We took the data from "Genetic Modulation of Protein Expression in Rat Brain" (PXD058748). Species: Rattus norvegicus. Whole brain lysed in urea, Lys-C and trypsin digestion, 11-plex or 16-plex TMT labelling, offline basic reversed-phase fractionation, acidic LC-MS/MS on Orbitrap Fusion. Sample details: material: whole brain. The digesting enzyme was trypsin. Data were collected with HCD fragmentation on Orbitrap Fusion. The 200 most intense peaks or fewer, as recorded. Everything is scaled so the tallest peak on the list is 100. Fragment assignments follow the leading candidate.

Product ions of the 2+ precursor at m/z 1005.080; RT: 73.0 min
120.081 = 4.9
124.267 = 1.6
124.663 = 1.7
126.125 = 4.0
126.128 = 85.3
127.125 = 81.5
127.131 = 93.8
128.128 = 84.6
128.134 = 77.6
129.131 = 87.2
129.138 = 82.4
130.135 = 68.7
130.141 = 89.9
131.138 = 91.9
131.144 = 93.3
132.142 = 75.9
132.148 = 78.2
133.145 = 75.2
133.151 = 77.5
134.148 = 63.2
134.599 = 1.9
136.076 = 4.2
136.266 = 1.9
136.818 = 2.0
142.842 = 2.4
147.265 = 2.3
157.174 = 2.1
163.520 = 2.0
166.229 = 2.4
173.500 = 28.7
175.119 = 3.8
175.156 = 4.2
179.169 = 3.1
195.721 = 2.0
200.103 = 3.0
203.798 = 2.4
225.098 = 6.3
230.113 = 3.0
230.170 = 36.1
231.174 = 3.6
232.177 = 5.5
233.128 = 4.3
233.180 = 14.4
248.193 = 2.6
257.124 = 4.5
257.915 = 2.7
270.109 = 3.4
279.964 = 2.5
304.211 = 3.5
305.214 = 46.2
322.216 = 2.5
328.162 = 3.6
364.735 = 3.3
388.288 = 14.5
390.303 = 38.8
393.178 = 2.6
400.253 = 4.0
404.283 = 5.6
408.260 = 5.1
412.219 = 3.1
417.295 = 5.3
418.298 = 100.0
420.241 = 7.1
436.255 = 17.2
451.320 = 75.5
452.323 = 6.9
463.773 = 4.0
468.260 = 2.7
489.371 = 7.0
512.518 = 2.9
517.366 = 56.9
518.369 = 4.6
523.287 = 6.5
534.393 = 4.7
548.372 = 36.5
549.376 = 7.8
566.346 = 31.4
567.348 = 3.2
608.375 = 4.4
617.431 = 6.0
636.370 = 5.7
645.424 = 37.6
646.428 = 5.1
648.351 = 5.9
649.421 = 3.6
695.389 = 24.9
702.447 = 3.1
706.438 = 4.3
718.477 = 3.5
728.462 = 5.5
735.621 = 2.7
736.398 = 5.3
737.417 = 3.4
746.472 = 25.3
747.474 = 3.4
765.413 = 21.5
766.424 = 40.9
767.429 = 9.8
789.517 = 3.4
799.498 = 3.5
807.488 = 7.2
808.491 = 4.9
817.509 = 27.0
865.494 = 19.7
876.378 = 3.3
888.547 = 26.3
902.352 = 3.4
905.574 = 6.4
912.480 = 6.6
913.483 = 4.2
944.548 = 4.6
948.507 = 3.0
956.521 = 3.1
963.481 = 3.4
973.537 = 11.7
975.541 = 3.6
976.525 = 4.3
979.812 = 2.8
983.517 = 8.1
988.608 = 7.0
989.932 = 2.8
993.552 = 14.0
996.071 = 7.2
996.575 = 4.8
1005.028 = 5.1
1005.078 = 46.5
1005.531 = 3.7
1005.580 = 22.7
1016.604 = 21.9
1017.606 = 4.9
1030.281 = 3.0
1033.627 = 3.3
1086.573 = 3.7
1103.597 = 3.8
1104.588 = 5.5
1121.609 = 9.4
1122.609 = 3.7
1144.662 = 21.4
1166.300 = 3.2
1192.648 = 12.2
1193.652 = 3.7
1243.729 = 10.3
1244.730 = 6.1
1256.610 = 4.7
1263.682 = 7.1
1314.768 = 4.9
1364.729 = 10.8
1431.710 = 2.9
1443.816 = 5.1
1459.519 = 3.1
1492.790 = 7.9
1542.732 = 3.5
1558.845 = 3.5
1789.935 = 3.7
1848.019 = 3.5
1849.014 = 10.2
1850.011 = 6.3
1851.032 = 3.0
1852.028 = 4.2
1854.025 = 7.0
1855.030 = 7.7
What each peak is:
451.320  y(1) +K(tmtpro)
566.346  y(2) +D
695.389  y(3) +E
766.424  y(4) +A
865.494  y(5) +V
993.552  y(6) +Q
1121.609  y(7) +Q
1192.648  y(8) +A
1263.682  y(9) +A
1364.729  y(10) +T
1492.790  y(11) +Q
418.298  b(1) +(tmtpro)-L
517.366  b(2) +V
645.424  b(3) +Q
746.472  b(4) +T
817.509  b(5) +A
888.547  b(6) +A
1016.604  b(7) +Q
1144.662  b(8) +Q
1243.729  b(9) +V
1314.768  b(10) +A
1443.816  b(11) +E
1558.845  b(12) +D
975.541  y(6)-H2O
976.525  y(6)-NH3
1103.597  y(7)-H2O
1104.588  y(7)-NH3
728.462  b(4)-H2O
799.498  b(5)-H2O
390.303  a(1)
489.371  a(2)
617.431  a(3)
718.477  a(4)
789.517  a(5)
988.608  a(7)
996.071  prec-H2O 2+
1005.078  prec 2+
200.103  internal-AQ
230.113  internal-QT
257.124  internal-QQ
328.162  internal-AQQ
305.214  whole tag
126.125  tag reporter
126.128  tag reporter
127.125  tag reporter
127.131  tag reporter
128.128  tag reporter
128.134  tag reporter
129.131  tag reporter
129.138  tag reporter
130.135  tag reporter
130.141  tag reporter
131.138  tag reporter
131.144  tag reporter
132.142  tag reporter
132.148  tag reporter
133.145  tag reporter
133.151  tag reporter
134.148  tag reporter
452.323  y(1) isotope
518.369  b(2) isotope
567.348  y(2) isotope
646.428  b(3) isotope
747.474  b(4) isotope
767.429  y(4) isotope
996.575  prec-H2O 2+ isotope
1005.580  prec 2+ isotope
1017.606  b(7) isotope
1122.609  y(7) isotope
1193.652  y(8) isotope
1244.730  b(9) isotope
Potential peptides:
* (tmtpro)-LVQTAAQQVAEDK(tmtpro) | 0.99
PTMs: a TMTpro tag on the N-terminus and a TMTpro tag on K13; Theoretical neutral mass: 2008.1450 Da; Backbone bonds with an ion: 12 of 12; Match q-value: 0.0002; Neutral mass: 2008.145 Da